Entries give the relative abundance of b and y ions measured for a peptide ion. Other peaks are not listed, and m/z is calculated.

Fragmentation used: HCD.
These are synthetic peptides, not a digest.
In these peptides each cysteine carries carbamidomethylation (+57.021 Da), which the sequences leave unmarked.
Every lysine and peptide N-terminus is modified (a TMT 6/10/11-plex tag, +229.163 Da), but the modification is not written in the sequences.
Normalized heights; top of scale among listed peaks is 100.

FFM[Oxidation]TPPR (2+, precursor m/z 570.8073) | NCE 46
175.119 56 y1
272.172 12 y2
369.224 100 y3
377.239 63 b1
470.272 12 y4
524.307 58 b2
671.342 7 b3
772.390 2 b4

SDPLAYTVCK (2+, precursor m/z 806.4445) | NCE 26
317.202 6 b1
376.276 7 y1
432.229 100 b2
529.282 1 b3
536.306 13 y2
590.833 1 y8^2
635.375 6 y3
642.366 7 b4
713.403 11 b5
736.422 13 y4
876.466 8 b6
899.486 13 y5
970.523 9 y6
977.514 5 b7
1076.583 4 b8
1083.607 2 y7
1180.660 75 y8
1236.613 2 b9
1295.687 4 y9

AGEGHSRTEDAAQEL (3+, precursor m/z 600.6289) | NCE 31
132.102 21 y1
261.145 6 y2
301.207 1 b1
341.180 3 b5^2
389.203 2 y3
462.746 2 b7^2
487.271 4 b3
544.293 2 b4
577.791 4 b9^2
635.305 33 b10^2
670.823 50 b11^2
706.342 100 b12^2
770.371 74 b13^2
834.892 20 b14^2

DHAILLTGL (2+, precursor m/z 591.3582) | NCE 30
132.102 3 y1
189.123 7 y2
290.171 15 y3
333.692 56 b4^2
345.197 1 b1
390.234 100 b5^2
403.255 3 y4
446.776 15 b6^2
482.256 3 b2
497.300 9 b7^2
516.339 1 y5
525.811 6 b8^2
553.293 11 b3
666.377 16 b4
779.461 14 b5
892.545 7 b6

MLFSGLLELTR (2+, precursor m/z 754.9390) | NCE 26
175.119 60 y1
361.211 95 b1
389.251 80 y3
474.295 93 b2
518.293 10 y4
621.363 47 b3
708.395 30 b4
765.417 16 b5
801.483 23 y7
878.501 41 b6
888.515 56 y8
991.585 30 b7
1035.583 92 y9
1120.627 98 b8
1148.667 100 y10
1233.711 30 b9
1334.759 41 b10

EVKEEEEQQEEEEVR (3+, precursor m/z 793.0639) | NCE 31
274.187 67 y2
537.316 33 b5^2
601.837 33 b6^2
666.358 33 b7^2
858.938 33 b10^2
923.460 33 b11^2
987.981 33 b12^2
1052.502 100 b13^2
1102.036 33 b14^2

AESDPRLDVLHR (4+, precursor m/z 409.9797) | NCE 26
156.593 4 y2^2
175.119 6 y1
213.135 6 y3^2
262.669 6 y4^2
301.207 2 b1
312.178 30 y2
335.870 100 y8^3
425.262 15 y3
430.250 3 b2
454.775 2 y7^2
503.301 7 y8^2
517.282 2 b3
524.330 2 y4
557.291 7 b8^2
606.825 4 b9^2
632.309 82 b4

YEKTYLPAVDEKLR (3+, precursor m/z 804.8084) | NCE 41
175.119 68 y1
288.203 11 y2
323.234 12 y3^2
387.755 38 y4^2
393.234 29 b1
440.271 18 b3^2
445.269 3 y5^2
490.794 58 b4^2
494.803 3 y6^2
522.276 35 b2
530.322 3 y7^2
572.326 100 b5^2
578.848 31 y8^2
628.868 46 b6^2
635.390 7 y9^2
645.461 19 y3
677.395 5 b7^2
712.913 8 b8^2
762.447 3 b9^2
774.503 72 y4
819.961 7 b10^2
879.534 11 b3
884.482 3 b11^2
889.530 13 y5
946.074 7 y12^2
980.582 13 b4
1010.596 5 y13^2
1059.636 9 y7
1119.653 11 b13^2
1143.645 14 b5
1156.689 79 y8
1256.729 9 b6
1269.773 13 y9
1432.836 5 y10
1533.884 4 y11

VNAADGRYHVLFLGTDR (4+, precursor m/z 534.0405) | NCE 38
175.119 44 y1
290.146 3 y2
329.239 13 b1
391.194 4 y3
405.214 4 b9^3
443.282 15 b2
448.215 41 y4
457.256 30 b7^2
514.319 16 b3
538.788 20 b8^2
561.299 33 y5
607.317 100 b9^2
656.852 19 b10^2
700.383 30 b5
708.367 35 y6
713.394 8 b11^2
717.386 3 y12^2
757.404 3 b6
786.928 2 b12^2
821.452 14 y7
913.505 2 b7
920.520 2 y8
1076.569 3 b8
1213.628 1 b9

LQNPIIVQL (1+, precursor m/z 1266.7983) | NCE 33
260.160 2 y2
343.254 23 b1
359.229 2 y3
471.313 46 b2
585.356 99 b3
682.409 32 b4
795.493 100 b5
796.493 2 y7
908.577 100 b6
1007.645 56 b7
1135.704 19 b8

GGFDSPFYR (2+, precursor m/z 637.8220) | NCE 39
175.119 100 y1
287.192 29 b1
338.182 8 y2
344.213 7 b2
491.282 11 b3
582.303 13 y4
606.308 88 b4
669.336 93 y5
693.341 43 b5
784.362 3 y6
937.462 13 b7
988.452 4 y8